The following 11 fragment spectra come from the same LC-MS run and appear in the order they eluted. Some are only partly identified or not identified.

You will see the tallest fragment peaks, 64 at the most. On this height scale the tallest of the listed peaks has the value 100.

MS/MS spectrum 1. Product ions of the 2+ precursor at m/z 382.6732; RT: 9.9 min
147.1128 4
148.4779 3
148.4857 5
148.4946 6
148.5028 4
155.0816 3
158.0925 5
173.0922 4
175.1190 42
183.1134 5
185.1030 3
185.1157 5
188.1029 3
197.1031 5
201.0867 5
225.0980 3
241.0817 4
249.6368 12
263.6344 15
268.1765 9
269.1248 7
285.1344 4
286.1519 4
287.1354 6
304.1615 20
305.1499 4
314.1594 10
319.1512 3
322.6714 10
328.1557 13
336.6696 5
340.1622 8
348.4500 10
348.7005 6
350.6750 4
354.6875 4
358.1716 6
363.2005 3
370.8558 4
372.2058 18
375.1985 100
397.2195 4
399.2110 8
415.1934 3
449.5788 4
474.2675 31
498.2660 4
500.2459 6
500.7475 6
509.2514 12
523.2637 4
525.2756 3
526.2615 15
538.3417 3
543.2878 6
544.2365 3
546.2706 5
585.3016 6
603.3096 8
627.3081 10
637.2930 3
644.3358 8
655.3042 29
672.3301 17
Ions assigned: no ion series assigned
Putative peptide: none found
Several fragments fit a peptide of similar m/z: KREEEVAER, charge 3, m/z 382.54; its peaks: 175.1190 (y1); 304.1615 (y2); 375.1985 (y3); 474.2675 (y4); 543.2878 (b4); 603.3096 (y5); 672.3301 (b5)

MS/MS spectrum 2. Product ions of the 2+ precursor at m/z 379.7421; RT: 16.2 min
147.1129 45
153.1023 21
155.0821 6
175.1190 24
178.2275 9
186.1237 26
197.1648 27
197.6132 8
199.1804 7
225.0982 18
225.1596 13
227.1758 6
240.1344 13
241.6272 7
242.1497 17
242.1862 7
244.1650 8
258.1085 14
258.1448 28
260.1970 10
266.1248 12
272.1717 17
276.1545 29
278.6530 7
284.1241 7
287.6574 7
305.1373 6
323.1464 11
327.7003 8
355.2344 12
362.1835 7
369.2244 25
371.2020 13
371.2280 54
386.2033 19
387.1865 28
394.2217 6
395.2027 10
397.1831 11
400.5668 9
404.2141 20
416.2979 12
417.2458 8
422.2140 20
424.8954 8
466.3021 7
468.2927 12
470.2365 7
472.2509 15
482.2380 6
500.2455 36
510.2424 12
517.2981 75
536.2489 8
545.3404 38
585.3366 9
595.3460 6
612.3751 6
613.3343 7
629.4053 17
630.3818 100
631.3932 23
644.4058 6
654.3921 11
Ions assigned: no ion series assigned
Putative peptide: unassigned

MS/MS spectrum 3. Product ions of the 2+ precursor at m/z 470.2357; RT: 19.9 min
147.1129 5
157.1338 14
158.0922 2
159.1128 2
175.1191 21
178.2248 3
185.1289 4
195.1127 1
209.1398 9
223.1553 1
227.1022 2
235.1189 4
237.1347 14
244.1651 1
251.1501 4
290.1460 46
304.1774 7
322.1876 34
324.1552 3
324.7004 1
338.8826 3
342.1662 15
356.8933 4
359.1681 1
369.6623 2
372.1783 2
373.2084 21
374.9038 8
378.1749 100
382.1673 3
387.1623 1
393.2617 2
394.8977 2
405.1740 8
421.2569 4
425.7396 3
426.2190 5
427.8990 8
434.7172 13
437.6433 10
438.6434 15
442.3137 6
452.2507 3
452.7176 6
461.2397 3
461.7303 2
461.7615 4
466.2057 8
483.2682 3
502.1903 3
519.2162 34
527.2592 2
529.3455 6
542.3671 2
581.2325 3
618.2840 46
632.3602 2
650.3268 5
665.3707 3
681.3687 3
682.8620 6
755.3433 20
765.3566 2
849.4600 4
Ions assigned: no ion series assigned
Putative peptide: no reliable match

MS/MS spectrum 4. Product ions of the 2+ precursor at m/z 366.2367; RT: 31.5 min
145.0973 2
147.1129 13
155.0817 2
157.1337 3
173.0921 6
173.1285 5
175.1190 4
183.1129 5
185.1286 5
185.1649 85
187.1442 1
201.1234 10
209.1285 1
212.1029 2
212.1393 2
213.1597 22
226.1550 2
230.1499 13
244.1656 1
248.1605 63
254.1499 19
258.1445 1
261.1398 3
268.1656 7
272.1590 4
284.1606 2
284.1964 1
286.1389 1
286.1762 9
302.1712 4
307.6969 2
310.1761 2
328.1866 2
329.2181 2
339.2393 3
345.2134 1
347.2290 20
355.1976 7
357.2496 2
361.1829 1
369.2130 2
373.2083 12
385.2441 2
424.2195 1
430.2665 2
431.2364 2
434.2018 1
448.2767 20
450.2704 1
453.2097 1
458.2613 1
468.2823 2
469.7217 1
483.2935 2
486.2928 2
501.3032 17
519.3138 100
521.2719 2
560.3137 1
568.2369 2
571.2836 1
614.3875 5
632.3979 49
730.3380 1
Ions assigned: 145.0973 (int. AT-CO); 147.1129 (y1); 155.0817 (int. AT-H2O); 157.1337 (int. LA-CO); 173.0921 (int. AT); 173.1285 (int. TV-CO); 183.1129 (int. TV-H2O); 185.1286 (int. LA); 185.1649 (a2); 201.1234 (int. TV); 213.1597 (b2); 230.1499 (y2-H2O); 248.1605 (y2); 254.1499 (int. ATV-H2O); 268.1656 (int. LAT-H2O); 272.1590 (int. ATV); 284.1606 (int. TVT-H2O); 284.1964 (b3); 286.1762 (int. LAT); 302.1712 (int. TVT); 307.6969 (y6-H2O^2); 329.2181 (y3-H2O); 347.2290 (y3); 357.2496 (a4); 373.2083 (int. ATVT); 385.2441 (b4); 430.2665 (y4-H2O); 448.2767 (y4); 501.3032 (y5-H2O); 519.3138 (y5); 614.3875 (y6-H2O); 632.3979 (y6)
Putative peptide: VLATVTK
Confidence in the match: good, 90%

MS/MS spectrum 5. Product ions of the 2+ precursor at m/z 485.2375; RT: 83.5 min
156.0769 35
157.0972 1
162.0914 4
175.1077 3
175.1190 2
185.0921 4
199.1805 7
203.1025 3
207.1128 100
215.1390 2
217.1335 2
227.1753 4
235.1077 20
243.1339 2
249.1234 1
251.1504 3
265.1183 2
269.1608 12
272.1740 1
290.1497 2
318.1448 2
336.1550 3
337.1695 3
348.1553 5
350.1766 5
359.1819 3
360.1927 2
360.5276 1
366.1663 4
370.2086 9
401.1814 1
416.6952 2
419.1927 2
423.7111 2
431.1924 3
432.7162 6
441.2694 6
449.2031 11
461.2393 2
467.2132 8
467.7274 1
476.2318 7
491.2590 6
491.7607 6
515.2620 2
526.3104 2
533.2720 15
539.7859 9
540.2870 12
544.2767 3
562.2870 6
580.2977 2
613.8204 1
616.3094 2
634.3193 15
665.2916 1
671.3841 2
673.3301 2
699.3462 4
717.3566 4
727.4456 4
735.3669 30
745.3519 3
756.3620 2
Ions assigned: no ion series assigned
Putative peptide: not identified

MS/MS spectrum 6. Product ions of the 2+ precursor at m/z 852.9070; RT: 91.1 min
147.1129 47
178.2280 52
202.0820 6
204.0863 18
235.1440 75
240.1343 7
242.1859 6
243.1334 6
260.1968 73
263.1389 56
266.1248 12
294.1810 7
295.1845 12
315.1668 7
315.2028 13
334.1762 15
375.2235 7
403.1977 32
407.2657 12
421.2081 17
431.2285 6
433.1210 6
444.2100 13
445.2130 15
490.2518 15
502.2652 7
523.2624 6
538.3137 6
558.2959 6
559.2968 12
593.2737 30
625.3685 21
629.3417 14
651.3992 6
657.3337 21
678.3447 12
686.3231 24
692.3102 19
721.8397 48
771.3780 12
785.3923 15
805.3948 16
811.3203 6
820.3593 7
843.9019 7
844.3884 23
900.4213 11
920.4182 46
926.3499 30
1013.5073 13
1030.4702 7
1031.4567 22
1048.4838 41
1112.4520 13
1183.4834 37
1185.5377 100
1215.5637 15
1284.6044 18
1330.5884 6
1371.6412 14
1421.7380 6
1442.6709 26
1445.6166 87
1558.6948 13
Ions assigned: 147.1129 (y1); 242.1859 (y2-H2O); 260.1968 (y2); 334.1762 (b3); 403.1977 (b4-H2O); 421.2081 (b4); 678.3447 (b6); 686.3231 (y11^2); 843.9019 (precursor-H2O^2); 844.3884 (precursor-NH3^2); 1284.6044 (y10); 1371.6412 (y11); 1445.6166 (b12); 1558.6948 (b13)
Putative peptide: LYGSKEFNNDC(+45.99)KLK
Confidence in the match: tentative, 40%

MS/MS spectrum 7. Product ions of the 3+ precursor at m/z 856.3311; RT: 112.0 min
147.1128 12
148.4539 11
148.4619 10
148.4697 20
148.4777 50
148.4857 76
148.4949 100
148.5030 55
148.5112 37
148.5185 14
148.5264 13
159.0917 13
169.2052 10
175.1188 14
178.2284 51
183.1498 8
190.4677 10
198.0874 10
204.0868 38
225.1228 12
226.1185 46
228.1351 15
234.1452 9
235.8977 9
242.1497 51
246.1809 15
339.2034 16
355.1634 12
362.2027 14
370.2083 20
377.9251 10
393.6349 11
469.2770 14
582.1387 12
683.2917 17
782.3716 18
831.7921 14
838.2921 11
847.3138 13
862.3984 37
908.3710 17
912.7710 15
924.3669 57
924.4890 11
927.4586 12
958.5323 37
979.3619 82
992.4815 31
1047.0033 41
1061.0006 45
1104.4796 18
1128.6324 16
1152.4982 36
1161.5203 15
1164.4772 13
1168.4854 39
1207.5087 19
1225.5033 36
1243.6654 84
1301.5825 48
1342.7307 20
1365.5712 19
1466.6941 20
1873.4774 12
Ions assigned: no ion series assigned
Putative peptide: unidentified

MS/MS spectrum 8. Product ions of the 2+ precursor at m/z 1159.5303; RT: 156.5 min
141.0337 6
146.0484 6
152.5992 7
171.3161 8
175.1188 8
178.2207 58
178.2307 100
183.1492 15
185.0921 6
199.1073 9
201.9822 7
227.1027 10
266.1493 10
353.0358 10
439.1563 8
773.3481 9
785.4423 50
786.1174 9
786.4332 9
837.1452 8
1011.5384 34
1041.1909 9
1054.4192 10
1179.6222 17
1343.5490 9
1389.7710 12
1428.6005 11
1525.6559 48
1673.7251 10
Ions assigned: no ion series assigned
Putative peptide: not identified

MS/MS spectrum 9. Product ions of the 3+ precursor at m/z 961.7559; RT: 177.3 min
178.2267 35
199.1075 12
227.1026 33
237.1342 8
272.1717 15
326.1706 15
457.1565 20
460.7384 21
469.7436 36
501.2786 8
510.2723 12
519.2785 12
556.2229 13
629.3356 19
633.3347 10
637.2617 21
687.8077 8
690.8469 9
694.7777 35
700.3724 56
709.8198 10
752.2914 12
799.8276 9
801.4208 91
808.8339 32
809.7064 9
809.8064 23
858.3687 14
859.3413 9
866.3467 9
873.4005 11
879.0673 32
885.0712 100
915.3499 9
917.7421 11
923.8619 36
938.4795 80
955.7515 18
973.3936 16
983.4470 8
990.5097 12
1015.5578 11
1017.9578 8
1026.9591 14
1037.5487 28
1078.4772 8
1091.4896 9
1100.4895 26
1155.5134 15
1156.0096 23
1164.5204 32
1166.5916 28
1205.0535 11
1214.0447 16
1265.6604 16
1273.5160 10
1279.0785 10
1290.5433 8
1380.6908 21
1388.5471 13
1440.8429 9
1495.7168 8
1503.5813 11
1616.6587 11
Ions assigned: no ion series assigned
Putative peptide: no peptide assigned

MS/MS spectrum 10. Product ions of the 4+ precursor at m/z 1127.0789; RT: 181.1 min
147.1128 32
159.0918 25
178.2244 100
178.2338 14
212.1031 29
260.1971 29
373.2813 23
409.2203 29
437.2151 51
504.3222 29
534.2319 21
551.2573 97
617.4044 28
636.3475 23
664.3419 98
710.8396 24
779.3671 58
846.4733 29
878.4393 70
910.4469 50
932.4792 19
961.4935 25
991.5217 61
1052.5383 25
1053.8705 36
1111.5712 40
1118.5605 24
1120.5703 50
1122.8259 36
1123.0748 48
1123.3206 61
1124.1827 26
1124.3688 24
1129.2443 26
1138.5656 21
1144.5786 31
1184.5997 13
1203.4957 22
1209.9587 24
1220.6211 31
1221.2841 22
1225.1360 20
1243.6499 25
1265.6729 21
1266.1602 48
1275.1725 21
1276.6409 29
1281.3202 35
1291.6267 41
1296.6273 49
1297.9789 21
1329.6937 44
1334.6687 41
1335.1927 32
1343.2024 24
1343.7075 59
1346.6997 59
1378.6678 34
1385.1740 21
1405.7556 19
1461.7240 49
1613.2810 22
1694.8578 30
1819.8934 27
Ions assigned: no ion series assigned
Putative peptide: none found

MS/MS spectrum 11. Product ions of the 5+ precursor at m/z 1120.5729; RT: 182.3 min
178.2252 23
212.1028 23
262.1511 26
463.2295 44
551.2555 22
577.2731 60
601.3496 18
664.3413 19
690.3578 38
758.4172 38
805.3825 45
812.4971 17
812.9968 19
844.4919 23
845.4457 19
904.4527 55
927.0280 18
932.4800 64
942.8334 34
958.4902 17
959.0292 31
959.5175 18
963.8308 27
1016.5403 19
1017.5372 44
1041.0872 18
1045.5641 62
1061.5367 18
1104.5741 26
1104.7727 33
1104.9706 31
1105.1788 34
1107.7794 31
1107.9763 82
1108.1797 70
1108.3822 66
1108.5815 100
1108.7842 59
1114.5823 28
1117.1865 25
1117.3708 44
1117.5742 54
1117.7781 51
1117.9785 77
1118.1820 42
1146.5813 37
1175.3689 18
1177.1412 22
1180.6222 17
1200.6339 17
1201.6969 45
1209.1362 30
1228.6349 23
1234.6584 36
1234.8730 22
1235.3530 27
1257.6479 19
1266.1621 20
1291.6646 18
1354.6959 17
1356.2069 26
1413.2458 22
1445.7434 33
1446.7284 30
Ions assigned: no ion series assigned
Putative peptide: unassigned

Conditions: Sample species: Mus musculus. Sample details: strain: TSGFP trophoblast stem cell line; material: trophoblast stem cells; genotype: Tbl1x-3xFlag overexpression; treatment: PD0325901; dose: 3 µM; extract: anti-FLAG co-immunoprecipitation of nuclear extract, on-bead digest; method: Orbitrap Fusion Lumos. The enzyme used for digestion was trypsin. Fragment ions were generated by HCD.